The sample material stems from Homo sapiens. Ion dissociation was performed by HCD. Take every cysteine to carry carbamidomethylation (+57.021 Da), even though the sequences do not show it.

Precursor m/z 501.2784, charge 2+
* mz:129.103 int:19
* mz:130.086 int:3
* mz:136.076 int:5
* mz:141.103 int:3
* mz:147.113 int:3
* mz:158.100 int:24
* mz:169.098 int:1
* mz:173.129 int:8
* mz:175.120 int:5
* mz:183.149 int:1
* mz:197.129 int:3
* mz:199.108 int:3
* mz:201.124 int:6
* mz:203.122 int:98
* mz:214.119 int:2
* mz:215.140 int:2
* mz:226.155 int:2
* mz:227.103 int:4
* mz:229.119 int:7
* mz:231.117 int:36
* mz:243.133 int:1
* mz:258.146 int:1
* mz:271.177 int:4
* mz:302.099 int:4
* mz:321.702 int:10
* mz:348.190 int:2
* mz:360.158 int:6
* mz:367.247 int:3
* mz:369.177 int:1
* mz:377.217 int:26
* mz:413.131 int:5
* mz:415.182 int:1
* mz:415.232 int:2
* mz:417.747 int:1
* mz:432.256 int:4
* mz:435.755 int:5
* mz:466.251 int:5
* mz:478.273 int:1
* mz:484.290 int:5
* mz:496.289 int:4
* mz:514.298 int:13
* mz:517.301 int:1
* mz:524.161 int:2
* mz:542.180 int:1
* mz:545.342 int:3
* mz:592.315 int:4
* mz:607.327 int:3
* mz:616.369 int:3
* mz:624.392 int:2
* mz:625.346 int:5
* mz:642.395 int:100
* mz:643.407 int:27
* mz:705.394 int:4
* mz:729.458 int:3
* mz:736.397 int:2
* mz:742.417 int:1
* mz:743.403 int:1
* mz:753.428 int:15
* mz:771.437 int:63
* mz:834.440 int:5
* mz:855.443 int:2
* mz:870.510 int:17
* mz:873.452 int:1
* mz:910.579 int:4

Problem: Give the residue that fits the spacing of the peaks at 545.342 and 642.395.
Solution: The spacing of 97.053 matches proline (P), whose residue mass is 97.053.

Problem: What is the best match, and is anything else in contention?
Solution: MVEPLREK
Estimated confidence: 99%
Also possible: none found

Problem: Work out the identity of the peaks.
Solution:
y1 +K 147.113
y3 +RE 432.256
y4 +L 545.342
y5 +P 642.395
y5^2 321.702
y6 +E 771.437
y7 +V 870.510
y7^2 435.755
b2 +MV 231.117
b3 +E 360.158
b7 855.443
y1-H2O 129.103
y1-NH3 130.086
y2-H2O 258.146
y3-NH3 415.232
y5-H2O 624.392
y6-H2O 753.428
y6-H2O^2 377.217
a2 203.122
int(EP-CO) 199.108
int(VE-CO) 201.124
int(EP) 227.103
int(VE) 229.119
int(PLR) 367.247
int(EPLR) 496.289

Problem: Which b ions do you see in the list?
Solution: b2, b3 and b7.